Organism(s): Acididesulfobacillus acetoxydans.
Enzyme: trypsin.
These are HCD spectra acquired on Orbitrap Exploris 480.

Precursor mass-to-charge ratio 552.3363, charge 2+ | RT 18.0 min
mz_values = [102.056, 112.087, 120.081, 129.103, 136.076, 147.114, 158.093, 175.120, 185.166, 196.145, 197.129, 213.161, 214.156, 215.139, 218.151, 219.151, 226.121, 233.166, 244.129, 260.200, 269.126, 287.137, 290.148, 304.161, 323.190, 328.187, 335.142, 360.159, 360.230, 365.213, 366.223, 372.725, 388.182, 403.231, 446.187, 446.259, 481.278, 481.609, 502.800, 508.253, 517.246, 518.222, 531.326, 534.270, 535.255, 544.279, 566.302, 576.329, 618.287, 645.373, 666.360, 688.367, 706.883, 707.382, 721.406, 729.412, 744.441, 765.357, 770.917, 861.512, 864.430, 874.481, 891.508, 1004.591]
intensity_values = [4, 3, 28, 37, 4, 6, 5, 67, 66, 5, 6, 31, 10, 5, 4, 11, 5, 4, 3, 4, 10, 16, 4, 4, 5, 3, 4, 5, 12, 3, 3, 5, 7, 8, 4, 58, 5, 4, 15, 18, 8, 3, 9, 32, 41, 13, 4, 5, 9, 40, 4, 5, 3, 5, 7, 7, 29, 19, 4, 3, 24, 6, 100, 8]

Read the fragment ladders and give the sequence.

The precursor at m/z 552.3363 with charge 2+ has a neutral mass of 1102.658 Da.

y series from the C-terminal end, starting value H2O + H+ (19.018):
y1 175.120: +156.102 = R
y2 290.148: +115.028 = D
y3 403.231: +113.083 = L/I
y4 531.326: +128.095 = K
y5 645.373: +114.047 = N
y6 744.441: +99.068 = V
y7 891.508: +147.067 = F
y8 1004.591: +113.083 = L/I
Remainder from the last y ion to MH+: 99.07 = V

b-ion series, N-terminus onward, starting at 1.007 (a proton):
b2 213.161: +212.154 = a gap consistent with L/I + V
b3 360.230: +147.069 = F

The spectrum is assigned to VIFVNKLDR, calculated mass 1102.650 Da. Telling L from I takes more than these masses.

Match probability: 0.99
Assigned peaks: 891.508 (y7), 175.120 (y1), 185.166 (a2), 446.259 (y7++), 645.373 (y5), 213.161 (b2), 744.441 (y6), 120.081 (Imm-F), 502.800 (y8++), 360.230 (b3), 531.326 (y4), 1004.591 (y8), 403.231 (y3), 874.481 (y7-NH3), 158.093 (y1-NH3), 372.725 (y6++), 323.190 (y5++), 290.148 (y2), 112.087 (Imm-R-NH3)